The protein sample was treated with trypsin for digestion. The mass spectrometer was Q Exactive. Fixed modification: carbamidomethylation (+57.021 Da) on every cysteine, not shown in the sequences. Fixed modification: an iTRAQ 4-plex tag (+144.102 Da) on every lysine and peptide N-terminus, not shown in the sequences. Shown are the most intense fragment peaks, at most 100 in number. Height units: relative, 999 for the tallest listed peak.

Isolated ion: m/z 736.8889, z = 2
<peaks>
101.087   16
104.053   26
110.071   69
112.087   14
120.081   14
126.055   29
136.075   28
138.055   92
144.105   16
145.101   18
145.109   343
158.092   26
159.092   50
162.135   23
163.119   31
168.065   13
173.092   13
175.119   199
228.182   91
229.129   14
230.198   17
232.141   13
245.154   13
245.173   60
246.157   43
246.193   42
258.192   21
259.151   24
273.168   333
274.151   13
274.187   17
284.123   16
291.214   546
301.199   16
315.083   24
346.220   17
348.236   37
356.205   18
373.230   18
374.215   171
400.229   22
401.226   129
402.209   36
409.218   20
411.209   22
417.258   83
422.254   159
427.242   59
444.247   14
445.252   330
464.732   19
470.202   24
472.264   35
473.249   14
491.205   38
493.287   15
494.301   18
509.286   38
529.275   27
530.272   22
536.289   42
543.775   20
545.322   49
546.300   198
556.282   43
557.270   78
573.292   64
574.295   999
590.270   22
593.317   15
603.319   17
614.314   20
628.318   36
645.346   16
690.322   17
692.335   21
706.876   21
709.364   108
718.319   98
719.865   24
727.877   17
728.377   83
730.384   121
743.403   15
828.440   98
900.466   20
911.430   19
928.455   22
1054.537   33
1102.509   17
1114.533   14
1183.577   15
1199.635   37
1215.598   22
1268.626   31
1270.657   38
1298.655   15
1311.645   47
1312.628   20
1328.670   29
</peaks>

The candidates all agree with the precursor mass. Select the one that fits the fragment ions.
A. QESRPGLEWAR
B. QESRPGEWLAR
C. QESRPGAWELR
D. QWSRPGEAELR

Choice B, QESRPGEWLAR. Looking at matched b and y ions, we get 9 for A, 13 for B, 8 for C and 3 for D.

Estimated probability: 0.98
Marked peaks:
175.12  y1+
246.16  y2+
545.32  y4+
828.44  y7+
536.29  y9++
273.17  b1+
402.21  b2+
645.35  b4+
928.46  b7+
464.73  b7++
1114.53  b8+
614.31  b9++
1298.66  b10+
158.09  y1-NH3+
229.13  y2-NH3+
1054.54  y9-NH3+
1183.58  y10-NH3+
628.32  b4-NH3+
911.43  b7-NH3+
245.17  a1+
374.22  a2+
900.47  a7+
727.88  parent-H2O++
728.38  parent-NH3++
284.12  int. PGE
470.20  int. PGEW
112.09  imm. R-NH3
159.09  imm. W
145.11  tag ion